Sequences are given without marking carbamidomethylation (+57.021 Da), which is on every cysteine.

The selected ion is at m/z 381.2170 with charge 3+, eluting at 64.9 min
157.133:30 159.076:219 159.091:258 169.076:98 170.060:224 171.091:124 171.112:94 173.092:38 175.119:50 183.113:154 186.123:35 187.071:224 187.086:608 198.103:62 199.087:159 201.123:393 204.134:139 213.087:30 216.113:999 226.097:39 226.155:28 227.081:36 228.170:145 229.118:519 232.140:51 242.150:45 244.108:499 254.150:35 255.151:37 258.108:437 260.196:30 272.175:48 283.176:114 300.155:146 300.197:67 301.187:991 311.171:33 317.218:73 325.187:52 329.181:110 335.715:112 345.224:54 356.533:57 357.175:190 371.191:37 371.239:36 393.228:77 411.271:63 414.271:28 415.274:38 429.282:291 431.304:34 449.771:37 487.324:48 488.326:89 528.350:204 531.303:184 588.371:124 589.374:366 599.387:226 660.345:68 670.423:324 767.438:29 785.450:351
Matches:
1. GWIDAAVKPGK | 99%
PTMs: none
Elemental formula: C53H84N14O14
Mass error: +0.0 ppm
Share of listed intensity explained: 70%
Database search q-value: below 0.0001
Protein: Oligoendopeptidase F (pepF, Q5LTK1)
Residues: 355-365
Protein's organism: Ruegeria pomeroyi
Residues whose order the peaks leave open: G1-W2, G10-K11
Peaks accounted for: [(216.113, "a2+"), (301.187, "y3+"), (229.118, "int ID"), (244.108, "b2+"), (258.108, "int DAA"), (201.123, "int ID-CO"), (785.450, "y8+"), (670.423, "y7+"), (429.282, "y4+"), (159.091, "Imm-W"), (599.387, "y6+"), (187.071, "int DA"), (159.076, "int DA-CO"), (528.350, "y5+"), (357.175, "int DAAV"), (300.155, "int IDA"), (228.170, "int VK"), (204.134, "y2+"), (283.176, "y3-H2O+"), (335.715, "y7++"), (171.112, "int AV"), (393.228, "y8++"), (300.197, "y6++"), (411.271, "y4-H2O+"), (242.150, "int AAV"), (226.097, "b2-H2O+"), (449.771, "y9++"), (371.191, "int IDAA"), (186.123, "y2-H2O+"), (767.438, "y8-H2O+"), (226.155, "int KP")]

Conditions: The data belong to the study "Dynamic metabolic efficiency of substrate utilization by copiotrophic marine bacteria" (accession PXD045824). Species in the dataset: Alteromonas macleodii and Ruegeria pomeroyi DSS-3. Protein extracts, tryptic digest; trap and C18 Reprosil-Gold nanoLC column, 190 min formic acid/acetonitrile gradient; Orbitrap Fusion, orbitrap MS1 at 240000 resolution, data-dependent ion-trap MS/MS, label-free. Sample conditions: strain: DSS-3; material: cells; medium: glucose + acetate. Protease for the digest: trypsin. The experiment used Orbitrap Fusion as its mass spectrometer.